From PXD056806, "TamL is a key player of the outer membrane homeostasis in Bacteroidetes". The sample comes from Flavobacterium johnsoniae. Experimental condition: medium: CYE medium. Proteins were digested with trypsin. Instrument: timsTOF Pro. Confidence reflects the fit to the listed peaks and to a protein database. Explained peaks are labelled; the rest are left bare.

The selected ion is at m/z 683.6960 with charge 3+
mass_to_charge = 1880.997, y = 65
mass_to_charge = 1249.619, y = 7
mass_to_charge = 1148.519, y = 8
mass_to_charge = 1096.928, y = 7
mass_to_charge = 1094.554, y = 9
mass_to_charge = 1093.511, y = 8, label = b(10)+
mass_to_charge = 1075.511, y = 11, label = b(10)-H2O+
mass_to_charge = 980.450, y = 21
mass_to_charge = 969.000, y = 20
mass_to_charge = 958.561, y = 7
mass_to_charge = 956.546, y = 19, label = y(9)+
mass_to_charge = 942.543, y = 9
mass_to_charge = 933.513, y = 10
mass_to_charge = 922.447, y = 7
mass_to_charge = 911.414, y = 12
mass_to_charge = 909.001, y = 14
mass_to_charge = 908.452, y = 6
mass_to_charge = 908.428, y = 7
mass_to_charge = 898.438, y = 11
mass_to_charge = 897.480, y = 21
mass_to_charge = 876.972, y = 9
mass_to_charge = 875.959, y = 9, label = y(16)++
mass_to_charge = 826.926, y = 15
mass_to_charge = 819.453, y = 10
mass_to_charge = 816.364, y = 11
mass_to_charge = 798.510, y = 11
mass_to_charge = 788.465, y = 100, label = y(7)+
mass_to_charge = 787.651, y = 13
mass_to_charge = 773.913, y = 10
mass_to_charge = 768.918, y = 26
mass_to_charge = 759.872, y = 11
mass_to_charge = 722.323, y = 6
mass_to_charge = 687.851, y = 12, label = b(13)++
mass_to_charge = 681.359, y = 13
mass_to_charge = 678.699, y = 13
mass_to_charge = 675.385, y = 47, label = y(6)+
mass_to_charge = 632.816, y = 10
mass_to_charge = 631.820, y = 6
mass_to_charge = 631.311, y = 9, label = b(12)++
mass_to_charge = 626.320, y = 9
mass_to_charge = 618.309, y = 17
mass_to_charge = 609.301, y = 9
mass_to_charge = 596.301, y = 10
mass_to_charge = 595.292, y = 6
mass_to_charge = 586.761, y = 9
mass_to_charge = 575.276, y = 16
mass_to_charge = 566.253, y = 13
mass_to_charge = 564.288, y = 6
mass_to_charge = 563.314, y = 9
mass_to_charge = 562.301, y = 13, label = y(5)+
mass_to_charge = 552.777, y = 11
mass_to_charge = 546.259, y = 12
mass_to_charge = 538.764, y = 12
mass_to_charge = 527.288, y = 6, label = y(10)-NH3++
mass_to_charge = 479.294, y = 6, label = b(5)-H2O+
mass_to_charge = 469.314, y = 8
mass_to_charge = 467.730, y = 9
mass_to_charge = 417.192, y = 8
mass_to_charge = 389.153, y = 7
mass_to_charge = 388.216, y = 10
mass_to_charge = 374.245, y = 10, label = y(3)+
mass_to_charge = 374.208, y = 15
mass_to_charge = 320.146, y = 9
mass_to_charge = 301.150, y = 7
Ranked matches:
  LGQVVEHESNPAILGMINK, strong, 90%
Modified residues: none
Precursor error: -3.1 ppm
Share of listed intensity explained: 29%
Bonds covered: 6 of 18
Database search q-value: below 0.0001
Protein: Large ribosomal subunit protein uL30 (rpmD, A5FN03)
Protein positions: 31-49
Neutral mass: 2048.066 Da
Order not shown by the fragments: L1-Q3, V4-N10, P11-A12, G15-M16, I17-K19